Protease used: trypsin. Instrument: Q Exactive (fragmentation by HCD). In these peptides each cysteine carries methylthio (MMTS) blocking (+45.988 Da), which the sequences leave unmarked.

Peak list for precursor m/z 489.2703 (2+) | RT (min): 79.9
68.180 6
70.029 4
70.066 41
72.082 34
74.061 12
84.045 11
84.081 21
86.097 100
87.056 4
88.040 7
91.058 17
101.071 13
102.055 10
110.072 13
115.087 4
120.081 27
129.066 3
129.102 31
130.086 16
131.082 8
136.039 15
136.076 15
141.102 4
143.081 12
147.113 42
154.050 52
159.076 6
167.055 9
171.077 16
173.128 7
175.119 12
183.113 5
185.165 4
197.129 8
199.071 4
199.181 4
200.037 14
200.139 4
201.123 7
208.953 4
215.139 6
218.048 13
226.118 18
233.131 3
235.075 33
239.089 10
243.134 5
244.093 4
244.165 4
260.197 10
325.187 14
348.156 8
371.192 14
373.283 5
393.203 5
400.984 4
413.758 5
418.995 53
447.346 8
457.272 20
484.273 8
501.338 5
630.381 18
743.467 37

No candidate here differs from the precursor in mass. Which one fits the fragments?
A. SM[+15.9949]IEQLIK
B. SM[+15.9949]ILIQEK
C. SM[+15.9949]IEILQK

SM[+15.9949]IEQLIK, labeled A. Matched b and y ion counts: 8 for A, 5 for B and 6 for C.

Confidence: secure
Identified fragments: 86.097: imm L/I, 147.113: y1, 743.467: y6, 235.075: b2, 129.102: y1-H2O, 84.081: imm K-NH3, 457.272: p-CH4SO^2+, 630.381: y5, 171.077: b2-CH4SO, 130.086: y1-NH3, 371.192: internal-IEQ, 101.071: imm Q, 84.045: imm E-H2O, 260.197: y2, 102.055: imm E, 348.156: b3, 484.273: internal-IEQL, 501.338: y4, 373.283: y3